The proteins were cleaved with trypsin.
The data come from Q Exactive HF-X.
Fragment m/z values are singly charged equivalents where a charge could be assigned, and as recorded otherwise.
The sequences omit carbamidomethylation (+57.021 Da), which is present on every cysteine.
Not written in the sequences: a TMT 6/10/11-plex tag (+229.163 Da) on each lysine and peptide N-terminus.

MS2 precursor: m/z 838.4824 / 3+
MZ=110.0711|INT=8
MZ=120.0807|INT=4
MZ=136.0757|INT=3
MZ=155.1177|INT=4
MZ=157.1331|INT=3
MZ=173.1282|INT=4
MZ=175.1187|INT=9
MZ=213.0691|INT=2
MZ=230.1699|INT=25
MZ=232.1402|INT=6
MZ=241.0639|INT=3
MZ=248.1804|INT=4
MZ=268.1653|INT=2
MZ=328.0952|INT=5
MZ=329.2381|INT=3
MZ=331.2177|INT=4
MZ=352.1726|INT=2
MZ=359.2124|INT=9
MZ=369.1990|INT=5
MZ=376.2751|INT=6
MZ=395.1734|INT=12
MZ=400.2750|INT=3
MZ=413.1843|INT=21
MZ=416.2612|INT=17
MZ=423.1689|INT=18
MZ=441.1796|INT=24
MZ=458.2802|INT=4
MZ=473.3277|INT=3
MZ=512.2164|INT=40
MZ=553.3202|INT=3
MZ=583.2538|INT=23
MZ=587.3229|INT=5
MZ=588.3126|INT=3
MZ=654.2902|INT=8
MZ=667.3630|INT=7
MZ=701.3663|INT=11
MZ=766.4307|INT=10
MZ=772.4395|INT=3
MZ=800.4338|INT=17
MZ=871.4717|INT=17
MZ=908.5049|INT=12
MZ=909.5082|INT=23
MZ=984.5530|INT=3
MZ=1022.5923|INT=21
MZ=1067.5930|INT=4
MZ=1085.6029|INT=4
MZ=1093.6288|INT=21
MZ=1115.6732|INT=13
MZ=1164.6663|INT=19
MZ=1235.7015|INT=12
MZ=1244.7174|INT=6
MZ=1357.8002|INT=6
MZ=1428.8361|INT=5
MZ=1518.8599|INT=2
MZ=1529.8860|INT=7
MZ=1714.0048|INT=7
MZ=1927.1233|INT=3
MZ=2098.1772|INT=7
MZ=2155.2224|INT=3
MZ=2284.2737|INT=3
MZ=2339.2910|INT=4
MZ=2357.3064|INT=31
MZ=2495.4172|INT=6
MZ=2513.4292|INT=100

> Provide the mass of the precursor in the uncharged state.
Mass (neutral) 2512.425 Da, computed as (m/z − 1.00728) × 3.

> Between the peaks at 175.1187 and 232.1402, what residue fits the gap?
A gap of 57.0215 fits glycine (G), residue mass 57.0215.

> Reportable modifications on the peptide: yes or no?
No reportable modification.

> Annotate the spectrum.
y1 = 175.1187; y2 = 232.1402; y4 = 416.2612; y6 = 588.3126; y9 = 1115.6732; y10 = 1244.7174; y11 = 1357.8002; y12 = 1428.8361; y13 = 1529.8860; y15 = 1714.0048; y17 = 1927.1233; y19 = 2155.2224; b1 = 359.2124; b2 = 458.2802; b3 = 587.3229; b4 = 701.3663; b5 = 800.4338; b6 = 871.4717; b7 = 984.5530; b8 = 1085.6029; b16 = 2098.1772; b8-18 = 1067.5930; a1 = 331.2177; a5 = 772.4395; p = 2513.4292; tag ion = 230.1699

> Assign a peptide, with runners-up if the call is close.
EVENVAITALEGLKGDLAGR
Estimated confidence: 99%
Other contenders: none

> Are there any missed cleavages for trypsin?
missed=1; after K14.

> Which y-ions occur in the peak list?
y1, y2, y4, y6, y9, y10, y11, y12, y13, y15, y17 and y19.